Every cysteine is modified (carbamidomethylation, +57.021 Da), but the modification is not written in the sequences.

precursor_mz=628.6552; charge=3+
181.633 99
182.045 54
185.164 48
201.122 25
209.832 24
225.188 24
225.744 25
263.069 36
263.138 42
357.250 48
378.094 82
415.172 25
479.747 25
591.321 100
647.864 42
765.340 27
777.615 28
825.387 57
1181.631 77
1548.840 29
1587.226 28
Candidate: DM(+15.99)DIVIPDVNYHVPIK, probability 90%
PTMs: oxidation on M2
Formula: C85H134N20O26S
Calculated monoisotopic mass: 1882.9499 Da
Precursor mass error: -3.2 ppm
Intensity explained: 43%
Organism: Saccharomyces cerevisiae
Precursor neutral mass: 1882.944 Da
Peak annotations:
181.633 99 ?
182.045 54 ?
185.164 48 ?
201.122 25 ?
209.832 24 ?
225.188 24 ?
225.744 25 ?
263.069 36 b2
263.138 42 ?
357.250 48 y3
378.094 82 b3
415.172 25 internal NYH
479.747 25 ?
591.321 100 y10(2+)
647.864 42 y11(2+)
765.340 27 ?
777.615 28 ?
825.387 57 ?
1181.631 77 y10
1548.840 29 ?
1587.226 28 ?

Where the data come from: Organism of origin: Saccharomyces cerevisiae. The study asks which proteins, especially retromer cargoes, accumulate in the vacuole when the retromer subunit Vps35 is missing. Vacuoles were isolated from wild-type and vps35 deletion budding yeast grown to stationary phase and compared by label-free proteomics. Experimental condition: strain: BY4741; material: isolated vacuoles; genotype: wild type; time: stationary phase. Proteolysis was carried out with trypsin. Data were collected with HCD fragmentation on Orbitrap Eclipse.